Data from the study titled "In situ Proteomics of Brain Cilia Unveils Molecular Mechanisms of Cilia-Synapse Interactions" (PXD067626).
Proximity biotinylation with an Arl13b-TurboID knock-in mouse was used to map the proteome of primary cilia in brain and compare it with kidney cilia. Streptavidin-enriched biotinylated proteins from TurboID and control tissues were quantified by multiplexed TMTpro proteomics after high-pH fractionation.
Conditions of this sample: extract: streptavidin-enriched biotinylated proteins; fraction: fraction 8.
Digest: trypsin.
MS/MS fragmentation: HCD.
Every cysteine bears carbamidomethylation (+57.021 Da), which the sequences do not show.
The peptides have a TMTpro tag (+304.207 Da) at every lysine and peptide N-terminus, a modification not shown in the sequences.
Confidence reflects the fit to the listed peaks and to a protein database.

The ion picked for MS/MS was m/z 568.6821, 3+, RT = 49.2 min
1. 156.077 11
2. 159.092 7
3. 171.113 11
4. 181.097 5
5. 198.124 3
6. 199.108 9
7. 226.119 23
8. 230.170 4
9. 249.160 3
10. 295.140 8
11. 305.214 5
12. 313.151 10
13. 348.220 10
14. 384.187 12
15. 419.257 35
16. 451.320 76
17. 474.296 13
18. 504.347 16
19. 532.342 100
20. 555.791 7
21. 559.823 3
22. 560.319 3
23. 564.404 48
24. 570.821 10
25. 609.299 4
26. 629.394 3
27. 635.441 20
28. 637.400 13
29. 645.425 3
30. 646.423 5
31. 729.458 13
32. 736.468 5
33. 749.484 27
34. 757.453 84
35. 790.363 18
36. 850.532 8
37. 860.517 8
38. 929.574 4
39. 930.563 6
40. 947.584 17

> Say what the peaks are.
internal PT-CO (171.113) | internal PT-H2O (181.097) | internal PQ-CO (198.124) | internal PT (199.108) | internal PQ (226.119) | internal PTN-H2O (295.140) | intact tag (305.214) | internal PTN (313.151) | internal PTNA (384.187) | b1 (419.257) | y1 (451.320) | y6^2 (474.296) | a2 (504.347) | b2 (532.342) | y2 (564.404) | internal PQPTNA (609.299) | b3 (629.394) | y3 (635.441) | a4 (729.458) | y4 (749.484) | b4 (757.453) | y5 (850.532) | y6-H2O (929.574) | y6-NH3 (930.563) | y6 (947.584)

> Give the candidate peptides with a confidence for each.
- NIPQPTNALK [almost certain, 99%]

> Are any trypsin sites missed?
Count: 0.

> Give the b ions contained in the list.
b1, b2, b3 and b4.